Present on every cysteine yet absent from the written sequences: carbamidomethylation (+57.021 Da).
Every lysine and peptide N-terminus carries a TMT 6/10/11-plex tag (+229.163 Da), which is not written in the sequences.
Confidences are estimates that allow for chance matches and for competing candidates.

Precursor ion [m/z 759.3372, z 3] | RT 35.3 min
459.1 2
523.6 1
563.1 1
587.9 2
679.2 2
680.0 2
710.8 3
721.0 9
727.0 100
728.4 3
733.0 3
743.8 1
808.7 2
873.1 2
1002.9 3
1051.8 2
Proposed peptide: EKAEEEGGS(ph)EEEGSDR (very strong, 98%)
PTMs: phosphorylation on S9
Formula: C82[13C]8H145N22[15N]2O42P
Error: +0.1 ppm
Protein: Neurofilament medium polypeptide (Nefm, P08553)
Species: Mus musculus
Observed mass: 2274.990 Da
Annotation:
| m/z | ion |
|---|---|
| 727.0 | precursor-H3PO4+++ |
| 1002.9 | b15-H3PO4++ |
| 728.4 | b9++ |

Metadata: Origin (species): Mus musculus. The study asks how striatal RasGRP1 contributes to L-DOPA-induced dyskinesia in a 6-hydroxydopamine lesioned mouse model of Parkinson disease. Striatum from wild type and RasGRP1 knockout mice treated with L-DOPA was analysed by TMT-labelled phosphoproteomics, with both genotypes multiplexed in each plex. Sample details: material: striatum; treatment: L-DOPA; extract: phosphopeptide enrichment (Fe-NTA). The digesting enzyme was trypsin. Instrument used: Orbitrap Fusion. Fragmentation used: CID. Fragment masses are of low resolution, good to about 0.5 m/z.